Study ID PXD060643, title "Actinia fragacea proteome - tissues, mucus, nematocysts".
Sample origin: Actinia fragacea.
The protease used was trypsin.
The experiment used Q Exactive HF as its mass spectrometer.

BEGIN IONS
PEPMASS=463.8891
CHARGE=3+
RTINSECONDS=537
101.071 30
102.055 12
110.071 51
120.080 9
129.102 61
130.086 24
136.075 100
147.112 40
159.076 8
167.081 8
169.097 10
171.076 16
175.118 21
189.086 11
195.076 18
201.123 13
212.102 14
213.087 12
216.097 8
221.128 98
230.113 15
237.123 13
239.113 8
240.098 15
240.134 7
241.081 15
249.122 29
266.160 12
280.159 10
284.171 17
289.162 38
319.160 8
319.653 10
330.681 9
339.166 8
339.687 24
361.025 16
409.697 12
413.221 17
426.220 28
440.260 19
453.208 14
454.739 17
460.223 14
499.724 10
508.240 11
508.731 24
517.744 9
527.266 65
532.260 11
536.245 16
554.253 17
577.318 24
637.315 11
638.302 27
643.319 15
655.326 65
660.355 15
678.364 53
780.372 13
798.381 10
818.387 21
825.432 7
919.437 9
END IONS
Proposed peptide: QEVNTYQTHNR
Est. probability: 99%
Also possible: none found
Elemental formula: C57H88N20O21
Calculated monoisotopic mass: 1388.6433 Da
Intensity explained: 48%
Bonds covered: 7 of 10
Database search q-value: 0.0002
Protein match: Enhancer of mRNA-decapping protein 4-like isoform X1 (LOC116289775, A0A6P8H813)
Precursor neutral mass: 1388.645 Da
Order not fixed by the main ion series: Q1-N4
Identified fragments: 101.071 a1, 102.055 immonium E, 110.071 immonium H, 136.075 immonium Y, 175.118 y1, 216.097 int(NT), 230.113 a2, 239.113 int(TH), 240.098 b2-H2O, 241.081 b2-NH3, 289.162 y2, 319.160 y5-H2O++, 319.653 y5-NH3++, 339.166 b3-H2O, 409.697 y6++, 426.220 y3, 453.208 b4-H2O, 460.223 y7++, 508.240 y8-H2O++, 508.731 y8-NH3++, 527.266 y4, 554.253 b5-H2O, 637.315 y5-H2O, 638.302 y5-NH3, 655.326 y5, 818.387 y6, 919.437 y7